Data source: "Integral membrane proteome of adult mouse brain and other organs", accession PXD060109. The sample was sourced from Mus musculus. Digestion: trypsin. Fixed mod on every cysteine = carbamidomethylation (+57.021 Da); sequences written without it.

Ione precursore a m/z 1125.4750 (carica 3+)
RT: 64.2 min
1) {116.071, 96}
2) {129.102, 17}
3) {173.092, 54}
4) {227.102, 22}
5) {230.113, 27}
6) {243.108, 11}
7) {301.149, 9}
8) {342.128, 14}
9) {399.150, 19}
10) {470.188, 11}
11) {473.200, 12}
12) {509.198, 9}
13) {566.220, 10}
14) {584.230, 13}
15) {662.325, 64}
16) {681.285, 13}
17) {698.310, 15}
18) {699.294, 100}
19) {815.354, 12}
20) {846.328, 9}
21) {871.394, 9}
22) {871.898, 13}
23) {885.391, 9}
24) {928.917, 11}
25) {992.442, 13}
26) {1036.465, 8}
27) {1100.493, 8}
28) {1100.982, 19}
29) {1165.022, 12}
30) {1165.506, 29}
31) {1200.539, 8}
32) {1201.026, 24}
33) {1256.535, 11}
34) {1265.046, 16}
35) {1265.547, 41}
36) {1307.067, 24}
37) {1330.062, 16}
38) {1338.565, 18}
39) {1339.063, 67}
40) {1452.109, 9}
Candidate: KAPESQEDEEERAELN[+0.9840]QSEEAEM[+15.9949]PENGAGGP (prob. 40%) / KAPESQ[+0.9840]EDEEERAELNQSEEAEM[+15.9949]PENGAGGP (prob. 35%) / KAPESQEDEEERAELNQSEEAEM[+15.9949]PEN[+0.9840]GAGGP (prob. 5%)
The doubt is over which residue is modified.
From protein: Advanced glycosylation end product-specific receptor (Ager, Q62151); Location: 372-402; Taxon: Mus musculus; Neutral mass: 3373.403 Da
Ion assignments, taking the likeliest candidate: y1 at 116.071 | y2 at 173.092 | y3 at 230.113 | y4 at 301.149 | y8 at 698.310 | b8 at 885.391 | b15^2 at 871.394 | b16^2 at 928.917 | b18^2 at 1036.465 | b19^2 at 1100.982 | b20^2 at 1165.506 | b21^2 at 1201.026 | b22^2 at 1265.547 | b23^2 at 1339.063 | b25^2 at 1452.109 | y7-NH3 at 584.230 | y8-NH3 at 681.285 | b22-H2O^2 at 1256.535 | b23-H2O^2 at 1330.062 | int PE at 227.102 | int NGA at 243.108 | b15^2+i at 871.898